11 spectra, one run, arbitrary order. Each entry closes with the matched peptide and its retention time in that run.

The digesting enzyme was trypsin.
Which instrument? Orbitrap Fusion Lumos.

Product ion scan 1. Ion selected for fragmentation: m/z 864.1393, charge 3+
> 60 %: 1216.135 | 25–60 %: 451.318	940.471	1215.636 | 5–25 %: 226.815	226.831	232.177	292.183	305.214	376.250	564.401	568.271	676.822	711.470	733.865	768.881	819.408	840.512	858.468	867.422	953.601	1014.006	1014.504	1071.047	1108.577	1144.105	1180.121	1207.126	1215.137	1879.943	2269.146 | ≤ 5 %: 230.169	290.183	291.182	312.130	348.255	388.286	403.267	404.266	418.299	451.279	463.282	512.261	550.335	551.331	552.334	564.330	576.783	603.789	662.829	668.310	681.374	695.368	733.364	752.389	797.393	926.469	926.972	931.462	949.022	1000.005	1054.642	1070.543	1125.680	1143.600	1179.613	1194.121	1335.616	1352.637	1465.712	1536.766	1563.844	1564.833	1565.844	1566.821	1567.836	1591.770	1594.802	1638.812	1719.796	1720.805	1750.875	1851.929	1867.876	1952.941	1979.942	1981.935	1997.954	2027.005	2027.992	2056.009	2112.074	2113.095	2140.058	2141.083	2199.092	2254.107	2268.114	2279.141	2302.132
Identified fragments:
* 305.214 = whole tag
* 348.255 = a1
* 376.250 = b1
* 451.318 = y1
* 463.282 = b2
* 512.261 = b7^2+
* 564.330 = b3
* 564.401 = y2
* 568.271 = b8-17^2+
* 576.783 = b8^2+
* 603.789 = b9-17^2+
* 668.310 = b10-17^2+
* 676.822 = b10^2+
* 695.368 = b4
* 711.470 = y3
* 733.364 = b11^2+
* 733.865 = b11^2+ 13C
* 752.389 = b5
* 768.881 = b12^2+
* 819.408 = b13^2+
* 840.512 = y4
* 858.468 = precursor-17^3+
* 867.422 = b6
* 931.462 = b15-18^2+
* 940.471 = b15^2+
* 953.601 = y5
* 1014.006 = b16^2+
* 1014.504 = b16^2+ 13C
* 1054.642 = y6
* 1070.543 = b17^2+
* 1071.047 = b17^2+ 13C
* 1125.680 = y7
* 1335.616 = b10-17
* 1352.637 = b10
* 1465.712 = b11
* 1536.766 = b12
* 1750.875 = b14
* 1851.929 = a15
* 1879.943 = b15
* 2027.005 = b16
* 2027.992 = b16 13C
Putative IDs:
1. (tmtpro)-ASTMGDREAELATLEFLK(tmtpro) [firm, 99%]
RT: 84.0 min

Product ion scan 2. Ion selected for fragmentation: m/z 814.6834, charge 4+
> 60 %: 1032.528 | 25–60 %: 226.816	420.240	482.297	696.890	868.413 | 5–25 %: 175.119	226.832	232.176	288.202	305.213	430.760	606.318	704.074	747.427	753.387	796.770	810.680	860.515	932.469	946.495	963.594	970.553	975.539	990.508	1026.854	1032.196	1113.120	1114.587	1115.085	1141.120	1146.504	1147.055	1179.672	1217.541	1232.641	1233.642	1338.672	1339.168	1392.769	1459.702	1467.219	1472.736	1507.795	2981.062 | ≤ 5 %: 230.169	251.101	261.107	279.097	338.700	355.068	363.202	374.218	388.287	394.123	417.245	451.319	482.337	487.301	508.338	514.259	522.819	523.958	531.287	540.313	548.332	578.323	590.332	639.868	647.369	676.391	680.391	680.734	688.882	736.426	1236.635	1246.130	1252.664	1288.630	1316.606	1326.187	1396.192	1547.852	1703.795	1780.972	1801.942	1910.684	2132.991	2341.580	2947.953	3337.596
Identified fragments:
* 175.119 = y1
* 251.101 = internal-DY-28
* 279.097 = internal-DY
* 288.202 = y2
* 305.213 = whole tag
* 394.123 = internal-DYD
* 417.245 = y3
* 420.240 = b1
* 482.297 = y5^2+
* 514.259 = y4-17
* 531.287 = y4
* 548.332 = internal-K(tmtpro)D
* 578.323 = a2
* 590.332 = y7^2+
* 606.318 = b2
* 639.868 = y8^2+
* 647.369 = y11^3+
* 676.391 = internal-K(tmtpro)NE
* 680.391 = y12^3+
* 696.890 = y9^2+
* 704.074 = y13^3+
* 753.387 = b3
* 796.770 = y15^3+
* 868.413 = b4
* 932.469 = b10^2+
* 963.594 = y5
* 970.553 = y11^2+
* 1113.120 = y14^2+
* 1146.504 = b6
* 1147.055 = b14^2+
* 1179.672 = y7
* 1217.541 = b7
* 1316.606 = b8
* 1392.769 = y9
* 1507.795 = y10
Putative IDs:
1. (tmtpro)-DWFDYDAVK(tmtpro)DNVTDK(tmtpro)NELR [firm, 99%]
RT: 77.2 min

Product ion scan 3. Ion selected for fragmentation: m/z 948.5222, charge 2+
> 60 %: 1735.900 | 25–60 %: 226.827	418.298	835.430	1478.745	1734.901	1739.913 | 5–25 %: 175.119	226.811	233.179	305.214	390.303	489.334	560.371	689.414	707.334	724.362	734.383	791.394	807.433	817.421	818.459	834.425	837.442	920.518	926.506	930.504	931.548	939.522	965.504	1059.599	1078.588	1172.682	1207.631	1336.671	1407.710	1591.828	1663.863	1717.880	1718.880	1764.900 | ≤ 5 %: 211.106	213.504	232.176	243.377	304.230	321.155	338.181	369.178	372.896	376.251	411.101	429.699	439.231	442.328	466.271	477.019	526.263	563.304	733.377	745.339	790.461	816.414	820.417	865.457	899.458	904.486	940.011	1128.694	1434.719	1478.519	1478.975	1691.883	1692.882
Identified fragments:
* 175.119 = y1
* 305.214 = whole tag
* 321.155 = y2-17
* 338.181 = y2
* 390.303 = a1
* 418.298 = b1
* 439.231 = y3
* 489.334 = b2
* 526.263 = y4
* 560.371 = b3
* 689.414 = b4
* 707.334 = y6-17
* 724.362 = y6
* 790.461 = a5
* 818.459 = b5
* 820.417 = y7-17
* 837.442 = y7
* 931.548 = b6
* 939.522 = precursor-18^2+
* 940.011 = precursor-17^2+
* 965.504 = y8
* 1059.599 = b7
* 1078.588 = y9
* 1172.682 = b8
* 1207.631 = y10
* 1336.671 = y11
* 1407.710 = y12
* 1478.745 = y13
Putative IDs:
1. (tmtpro)-LAAEELQLPTSTYR [firm, 99%]
RT: 74.0 min

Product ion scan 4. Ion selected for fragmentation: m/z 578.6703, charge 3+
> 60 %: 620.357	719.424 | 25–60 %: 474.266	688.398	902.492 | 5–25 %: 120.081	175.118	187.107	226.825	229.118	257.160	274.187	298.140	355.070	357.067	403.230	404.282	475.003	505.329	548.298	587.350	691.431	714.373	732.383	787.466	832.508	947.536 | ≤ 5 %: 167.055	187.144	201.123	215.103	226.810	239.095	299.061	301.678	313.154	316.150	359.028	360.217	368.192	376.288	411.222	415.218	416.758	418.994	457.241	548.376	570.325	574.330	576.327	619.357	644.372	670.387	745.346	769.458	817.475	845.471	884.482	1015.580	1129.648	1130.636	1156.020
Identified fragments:
* 175.118 = y1
* 187.107 = internal-DV-28
* 201.123 = internal-VT
* 215.103 = internal-DV
* 229.118 = internal-ID
* 257.160 = y2-17
* 274.187 = y2
* 298.140 = internal-TDV-18
* 316.150 = internal-TDV
* 376.288 = a1
* 403.230 = y3
* 404.282 = b1
* 415.218 = internal-TIAE
* 457.241 = y4-17
* 474.266 = y4
* 505.329 = b2
* 570.325 = y5-17
* 587.350 = y5
* 620.357 = b3
* 670.387 = y6-18
* 688.398 = y6
* 691.431 = a4
* 719.424 = b4
* 769.458 = y7-18
* 787.466 = y7
* 832.508 = b5
* 884.482 = y8-18
* 902.492 = y8
* 947.536 = b6
* 1015.580 = y9
* 1129.648 = b8-18
Putative IDs:
1. (tmtpro)-VTDVIDVTIAEVR [firm, 99%]
RT: 87.0 min

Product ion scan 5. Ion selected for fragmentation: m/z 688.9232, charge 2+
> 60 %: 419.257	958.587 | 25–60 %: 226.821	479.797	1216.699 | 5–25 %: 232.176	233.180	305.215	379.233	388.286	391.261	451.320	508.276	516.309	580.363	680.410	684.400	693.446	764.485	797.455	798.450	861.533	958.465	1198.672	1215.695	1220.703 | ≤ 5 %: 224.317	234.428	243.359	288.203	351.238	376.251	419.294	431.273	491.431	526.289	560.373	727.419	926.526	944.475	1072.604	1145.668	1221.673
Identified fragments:
* 305.215 = whole tag
* 379.233 = internal-PPAI
* 391.261 = a1
* 419.257 = b1
* 431.273 = y5^2+
* 451.320 = y1
* 479.797 = y6^2+
* 508.276 = internal-PPAIE
* 516.309 = b2
* 580.363 = y2
* 680.410 = precursor-17^2+
* 684.400 = b4
* 693.446 = y3
* 764.485 = y4
* 861.533 = y5
* 926.526 = b6
* 958.587 = y6
Putative IDs:
1. (tmtpro)-NPPAIEK(tmtpro) [firm, 99%]
RT: 49.4 min

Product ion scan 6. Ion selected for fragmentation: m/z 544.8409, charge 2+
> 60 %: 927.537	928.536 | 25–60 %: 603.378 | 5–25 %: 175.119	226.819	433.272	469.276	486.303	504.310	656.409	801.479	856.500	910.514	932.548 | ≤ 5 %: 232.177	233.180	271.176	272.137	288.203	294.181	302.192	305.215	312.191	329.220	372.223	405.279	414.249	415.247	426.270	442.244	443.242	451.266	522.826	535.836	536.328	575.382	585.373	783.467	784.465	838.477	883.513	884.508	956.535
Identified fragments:
* 175.119 = y1
* 271.176 = y2-17
* 288.203 = y2
* 294.181 = internal-PTL-18
* 305.215 = whole tag
* 312.191 = internal-PTL
* 372.223 = y3-17
* 405.279 = a1
* 433.272 = b1
* 469.276 = y4-17
* 486.303 = y4
* 504.310 = b2
* 535.836 = precursor-18^2+
* 536.328 = precursor-17^2+
* 575.382 = a3
* 585.373 = y5
* 603.378 = b3
* 656.409 = y6
* 783.467 = b5-18
* 801.479 = b5
Putative IDs:
1. (tmtpro)-QAVPTLR [firm, 99%]
RT: 46.5 min

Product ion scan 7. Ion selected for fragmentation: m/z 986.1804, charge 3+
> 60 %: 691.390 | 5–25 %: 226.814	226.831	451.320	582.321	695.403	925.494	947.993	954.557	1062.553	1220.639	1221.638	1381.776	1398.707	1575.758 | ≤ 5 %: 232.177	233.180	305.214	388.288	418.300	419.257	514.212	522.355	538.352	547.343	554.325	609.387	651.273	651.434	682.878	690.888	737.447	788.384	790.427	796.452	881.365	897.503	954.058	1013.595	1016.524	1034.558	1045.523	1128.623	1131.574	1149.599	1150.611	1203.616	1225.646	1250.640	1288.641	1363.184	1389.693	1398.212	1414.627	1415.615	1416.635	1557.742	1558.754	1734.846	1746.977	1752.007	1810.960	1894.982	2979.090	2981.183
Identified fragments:
* 305.214 = whole tag
* 419.257 = b1
* 451.320 = y1
* 514.212 = internal-PEATD
* 522.355 = y2
* 554.325 = a2
* 582.321 = b2
* 609.387 = y3
* 682.878 = y9-17^2+
* 691.390 = y9^2+
* 695.403 = b3
* 737.447 = y4
* 788.384 = b11^2+
* 790.427 = y11-18^2+
* 796.452 = b4
* 897.503 = a5
* 925.494 = b5
* 947.993 = y14^2+
* 1013.595 = y6
* 1016.524 = y15^2+
* 1034.558 = a6
* 1045.523 = b6-17
* 1062.553 = b6
* 1128.623 = y7
* 1131.574 = y17^2+
* 1288.641 = b8
* 1381.776 = y9
* 1557.742 = b11-18
* 1558.754 = b11-18 13C
* 1575.758 = b11
* 1894.982 = y14
Putative IDs:
1. (tmtpro)-NYLTEHPEATDPRDYLQSAK(tmtpro) [firm, 99%]
RT: 64.8 min

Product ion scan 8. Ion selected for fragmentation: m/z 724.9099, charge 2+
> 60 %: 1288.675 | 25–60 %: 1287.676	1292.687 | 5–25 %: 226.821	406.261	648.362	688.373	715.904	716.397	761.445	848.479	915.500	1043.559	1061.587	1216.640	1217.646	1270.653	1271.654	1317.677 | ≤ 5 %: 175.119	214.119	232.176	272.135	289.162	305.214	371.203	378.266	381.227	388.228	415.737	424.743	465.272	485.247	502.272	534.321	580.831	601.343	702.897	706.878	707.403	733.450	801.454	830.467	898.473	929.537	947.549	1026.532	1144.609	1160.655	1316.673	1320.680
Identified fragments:
* 175.119 = y1
* 214.119 = internal-VGG
* 272.135 = y3-17
* 289.162 = y3
* 305.214 = whole tag
* 371.203 = y4-17
* 378.266 = a1
* 388.228 = y4
* 406.261 = b1
* 485.247 = y5-17
* 502.272 = y5
* 534.321 = b2
* 601.343 = y6
* 648.362 = b3
* 688.373 = y7
* 715.904 = precursor-18^2+
* 716.397 = precursor-17^2+
* 733.450 = a4
* 761.445 = b4
* 801.454 = y8
* 830.467 = b5-18
* 848.479 = b5
* 898.473 = y9-17
* 915.500 = y9
* 929.537 = b6-18
* 947.549 = b6
* 1026.532 = y10-17
* 1043.559 = y10
* 1061.587 = b7
* 1160.655 = b8
Putative IDs:
1. (tmtpro)-TQNLSVNVGGR [firm, 99%]
RT: 47.0 min

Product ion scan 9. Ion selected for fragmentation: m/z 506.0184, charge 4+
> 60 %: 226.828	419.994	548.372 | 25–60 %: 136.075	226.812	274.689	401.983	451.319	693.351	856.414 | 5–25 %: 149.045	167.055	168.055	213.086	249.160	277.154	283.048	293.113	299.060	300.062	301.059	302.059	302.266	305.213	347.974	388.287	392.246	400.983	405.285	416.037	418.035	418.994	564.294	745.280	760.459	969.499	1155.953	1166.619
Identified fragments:
* 136.075 = imm(Y)
* 274.689 = y2^2+
* 305.213 = whole tag
* 392.246 = b1
* 451.319 = y1
* 548.372 = y2
* 693.351 = b3
* 856.414 = b4
* 969.499 = b5
Putative IDs:
1. (tmtpro)-SWDYLYEPDPK(tmtpro) [firm, 99%]
RT: 76.2 min

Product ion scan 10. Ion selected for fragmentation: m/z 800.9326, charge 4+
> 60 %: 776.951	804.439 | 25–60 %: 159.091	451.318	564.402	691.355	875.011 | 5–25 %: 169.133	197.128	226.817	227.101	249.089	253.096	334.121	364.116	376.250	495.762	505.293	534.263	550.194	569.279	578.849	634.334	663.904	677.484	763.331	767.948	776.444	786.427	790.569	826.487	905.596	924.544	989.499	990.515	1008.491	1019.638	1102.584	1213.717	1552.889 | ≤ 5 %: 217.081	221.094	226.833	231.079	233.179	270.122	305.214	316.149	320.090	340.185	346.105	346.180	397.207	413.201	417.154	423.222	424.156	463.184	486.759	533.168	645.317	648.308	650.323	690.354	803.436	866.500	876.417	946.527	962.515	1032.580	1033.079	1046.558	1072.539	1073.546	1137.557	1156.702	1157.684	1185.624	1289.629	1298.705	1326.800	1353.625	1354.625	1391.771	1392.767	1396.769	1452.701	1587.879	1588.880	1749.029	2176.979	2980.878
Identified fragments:
* 159.091 = imm(W)
* 169.133 = internal-VP-28
* 197.128 = internal-VP
* 217.081 = internal-TD
* 221.094 = internal-M(ox)T-28
* 227.101 = internal-PE
* 231.079 = internal-M(ox)T-18
* 249.089 = internal-M(ox)T
* 305.214 = whole tag
* 316.149 = internal-TDV
* 334.121 = internal-WM(ox)
* 340.185 = internal-PEL
* 346.105 = internal-M(ox)TD-18
* 364.116 = internal-M(ox)TD
* 376.250 = b1
* 397.207 = internal-PELG
* 413.201 = internal-TDVP
* 423.222 = internal-PVPE
* 424.156 = internal-GHND
* 451.318 = y1
* 463.184 = internal-M(ox)TDV
* 505.293 = b2
* 534.263 = internal-PELGH
* 550.194 = internal-WM(ox)TD
* 564.402 = y2
* 578.849 = y7^2+
* 634.334 = b3
* 648.308 = internal-PELGHN
* 663.904 = y9^2+
* 677.484 = y3
* 691.355 = b4
* 767.948 = y11-18^2+
* 776.444 = a5
* 776.951 = y11^2+
* 786.427 = b5-18
* 790.569 = y4
* 804.439 = b5
* 826.487 = y12^2+
* 866.500 = y13-17^2+
* 875.011 = y13^2+
* 905.596 = y5
* 924.544 = y14^2+
* 990.515 = b6
* 1019.638 = y6
* 1032.580 = y16^2+
* 1033.079 = y16^2+ 13C
* 1137.557 = b7
* 1156.702 = y7
* 1213.717 = y8
* 1289.629 = b9-64
* 1326.800 = y9
* 1353.625 = b9
* 1354.625 = b9 13C
* 1452.701 = b10
* 1552.889 = y11
* 1749.029 = y13
Putative IDs:
1. (tmtpro)-AEEGIWM(ox)TDVPVPELGHNDLLIK(tmtpro) [firm, 99%]
RT: 86.1 min

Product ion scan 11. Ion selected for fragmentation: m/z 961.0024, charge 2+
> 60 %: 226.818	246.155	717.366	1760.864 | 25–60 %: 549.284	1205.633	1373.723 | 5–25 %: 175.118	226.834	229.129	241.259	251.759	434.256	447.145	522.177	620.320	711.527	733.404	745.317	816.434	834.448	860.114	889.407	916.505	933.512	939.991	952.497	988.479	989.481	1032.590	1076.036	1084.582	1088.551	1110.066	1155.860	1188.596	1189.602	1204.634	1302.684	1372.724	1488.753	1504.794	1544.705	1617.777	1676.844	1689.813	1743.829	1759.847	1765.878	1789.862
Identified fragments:
* 175.118 = y1
* 229.129 = y2-17
* 246.155 = y2
* 434.256 = b1
* 549.284 = b2
* 620.320 = b3
* 717.366 = y6
* 733.404 = b4
* 816.434 = b5-18
* 834.448 = b5
* 889.407 = y8
* 933.512 = b6
* 952.497 = precursor-17^2+
* 988.479 = y9
* 1032.590 = b7
* 1188.596 = y11
* 1204.634 = b9
* 1372.724 = y13
Putative IDs:
1. (tmtpro)-EDALTVVGDWLGDAR [firm, 99%]
RT: 89.8 min